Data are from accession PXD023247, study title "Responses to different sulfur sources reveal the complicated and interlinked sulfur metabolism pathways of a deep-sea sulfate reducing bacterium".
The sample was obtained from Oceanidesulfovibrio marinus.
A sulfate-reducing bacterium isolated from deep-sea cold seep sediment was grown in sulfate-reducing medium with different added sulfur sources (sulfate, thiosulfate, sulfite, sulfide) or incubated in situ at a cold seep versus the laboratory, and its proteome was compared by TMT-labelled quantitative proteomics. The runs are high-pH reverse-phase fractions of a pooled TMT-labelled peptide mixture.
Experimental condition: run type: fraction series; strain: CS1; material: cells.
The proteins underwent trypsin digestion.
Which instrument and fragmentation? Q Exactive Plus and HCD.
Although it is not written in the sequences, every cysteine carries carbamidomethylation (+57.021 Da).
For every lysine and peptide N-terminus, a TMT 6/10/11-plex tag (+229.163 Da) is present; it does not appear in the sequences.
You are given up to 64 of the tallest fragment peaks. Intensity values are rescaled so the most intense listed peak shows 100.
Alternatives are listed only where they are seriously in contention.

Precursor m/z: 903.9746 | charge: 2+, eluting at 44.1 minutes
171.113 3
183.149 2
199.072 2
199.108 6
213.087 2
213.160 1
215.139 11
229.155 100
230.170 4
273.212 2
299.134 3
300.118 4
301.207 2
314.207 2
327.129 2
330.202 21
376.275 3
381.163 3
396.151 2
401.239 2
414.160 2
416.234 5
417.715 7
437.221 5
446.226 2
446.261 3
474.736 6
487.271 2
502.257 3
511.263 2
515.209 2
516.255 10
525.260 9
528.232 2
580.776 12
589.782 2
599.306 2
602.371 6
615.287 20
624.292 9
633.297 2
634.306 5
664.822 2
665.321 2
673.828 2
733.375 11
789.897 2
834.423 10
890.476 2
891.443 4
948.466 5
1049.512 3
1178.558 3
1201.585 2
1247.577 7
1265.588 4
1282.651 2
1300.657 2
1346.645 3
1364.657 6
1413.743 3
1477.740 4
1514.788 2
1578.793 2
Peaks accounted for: 229.16 (y2 +PL) | 330.20 (y3 +T) | 301.21 (b1 +A) | 416.23 (b2 +D) | 487.27 (b3 +A) | 634.31 (b4 +M(ox)) | 733.38 (b5 +V) | 834.42 (b6 +T) | 891.44 (b7 +G) | 948.47 (b8 +G) | 1049.51 (b9 +T) | 1178.56 (b10 +E) | 1265.59 (b11 +S) | 1364.66 (b12 +V) | 1477.74 (b13 +I) | 1578.79 (b14 +T) | 1201.59 (b11-CH4SO) | 1247.58 (b11-H2O) | 1300.66 (b12-CH4SO) | 1346.65 (b12-H2O) | 1413.74 (b13-CH4SO) | 1514.79 (b14-CH4SO) | 273.21 (a1) | 171.11 (internal TP-CO) | 199.11 (internal TP) | 213.16 (internal VI) | 215.14 (internal IT) | 314.21 (internal VIT) | 401.24 (internal SVIT) | 230.17 (tag ion)
Candidate peptides:
1) ADAM(ox)VTGGTESVITPL (prob. 99%)
Modifications: oxidation on M4 | Monoisotopic mass: 1805.9284 Da | Mass error: +3.5 ppm | Bonds covered: 14 of 15 | From protein: 3-oxoacyl-[acyl-carrier-protein] synthase 2 (fabF, A0ABX6NFX6) | Measured neutral mass: 1805.935 Da